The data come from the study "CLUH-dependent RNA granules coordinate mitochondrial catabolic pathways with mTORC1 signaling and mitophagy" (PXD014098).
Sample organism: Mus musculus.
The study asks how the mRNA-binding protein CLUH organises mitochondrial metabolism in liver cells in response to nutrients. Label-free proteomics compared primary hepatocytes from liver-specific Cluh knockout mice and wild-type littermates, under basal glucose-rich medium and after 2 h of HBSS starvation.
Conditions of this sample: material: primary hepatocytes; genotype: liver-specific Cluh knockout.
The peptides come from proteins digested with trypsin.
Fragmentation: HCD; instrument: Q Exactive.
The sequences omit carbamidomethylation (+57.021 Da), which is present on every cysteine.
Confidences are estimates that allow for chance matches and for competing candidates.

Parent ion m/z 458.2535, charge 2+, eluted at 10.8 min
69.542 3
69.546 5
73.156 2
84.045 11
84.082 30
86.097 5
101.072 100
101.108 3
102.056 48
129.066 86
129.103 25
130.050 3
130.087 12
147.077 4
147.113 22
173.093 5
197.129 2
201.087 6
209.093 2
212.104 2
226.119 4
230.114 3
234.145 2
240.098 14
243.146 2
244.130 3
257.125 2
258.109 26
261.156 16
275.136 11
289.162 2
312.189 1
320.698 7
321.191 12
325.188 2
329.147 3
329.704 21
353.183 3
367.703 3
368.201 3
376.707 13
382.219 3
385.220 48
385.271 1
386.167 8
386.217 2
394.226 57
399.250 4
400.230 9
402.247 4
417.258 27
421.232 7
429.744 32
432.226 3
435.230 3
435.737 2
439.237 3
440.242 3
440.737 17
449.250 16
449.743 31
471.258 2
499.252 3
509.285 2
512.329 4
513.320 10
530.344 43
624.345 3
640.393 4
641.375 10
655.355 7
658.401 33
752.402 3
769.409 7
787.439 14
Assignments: y1 +K = 147.113 | y2 +N = 261.156 | y3 +R = 417.258 | y4 +L = 530.344 | y5 +Q = 658.401 | y5 2+ = 329.704 | y6 +E = 787.439 | y6 2+ = 394.226 | y7 2+ +A = 429.744 | b2 +GA = 129.066 | b3 +E = 258.109 | b4 +Q = 386.167 | b5 +L = 499.252 | b6 +R = 655.355 | y1-H2O = 129.103 | y1-NH3 = 130.087 | y2-H2O = 243.146 | y2-NH3 = 244.130 | y3-H2O = 399.250 | y3-NH3 = 400.230 | y4-H2O = 512.329 | y4-NH3 = 513.320 | y5-NH3 = 641.375 | y5-NH3 2+ = 321.191 | y6-H2O 2+ = 385.220 | y7-NH3 2+ = 421.232 | b3-H2O = 240.098 | a2 = 101.072 | a3 = 230.114 | a5 = 471.258 | parent-H2O 2+ = 449.250 | parent-NH3 2+ = 449.743 | int. AE-CO = 173.093 | int. AE = 201.087 | int. AEQ = 329.147 | immonium E-H2O = 84.045 | immonium K-NH3 = 84.082 | immonium L/I = 86.097 | immonium K = 101.108 | immonium E = 102.056
Likeliest peptide: GAEQLRNK
How sure: 99%
Elemental formula: C37H66N14O13 | Error: -1.0 ppm | Bonds covered: 7 of 7 | Observed mass: 914.492 Da | Order not shown by the fragments: none